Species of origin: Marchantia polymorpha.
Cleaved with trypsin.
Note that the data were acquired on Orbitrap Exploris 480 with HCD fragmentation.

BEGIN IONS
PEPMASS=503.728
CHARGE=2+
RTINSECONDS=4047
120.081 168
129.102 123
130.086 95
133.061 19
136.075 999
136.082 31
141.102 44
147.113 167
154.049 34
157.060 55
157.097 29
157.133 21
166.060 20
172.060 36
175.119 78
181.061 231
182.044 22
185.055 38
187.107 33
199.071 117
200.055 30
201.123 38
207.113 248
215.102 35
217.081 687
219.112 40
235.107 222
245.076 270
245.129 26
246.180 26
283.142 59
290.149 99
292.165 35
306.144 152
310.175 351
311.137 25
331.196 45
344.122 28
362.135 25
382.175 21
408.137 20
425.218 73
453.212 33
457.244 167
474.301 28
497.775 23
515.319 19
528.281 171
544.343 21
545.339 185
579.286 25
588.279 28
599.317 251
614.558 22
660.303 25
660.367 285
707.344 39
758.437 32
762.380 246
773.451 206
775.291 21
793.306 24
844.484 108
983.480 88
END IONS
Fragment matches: Y immonium at 136.075, a2 at 217.081, y2 at 310.175, b2 at 245.076, y5 at 599.317, int(YA-CO) at 207.113, y6 at 762.380, int(YA) at 235.107, y4 at 528.281, F immonium at 120.081, y1 at 147.113, y3 at 457.244, int(YAA) at 306.144, y1-H2O at 129.102, int(AAF) at 290.149, y1-NH3 at 130.086, int(FY-CO) at 283.142, int(AF) at 219.112, y2-H2O at 292.165, int(YAAF) at 453.212, int(FY) at 311.137, int(AFY) at 382.175, b3 at 408.137
Hits:
  DEYAAFYK (0.99)
Explained intensity: 67%
Bond coverage: 6 of 7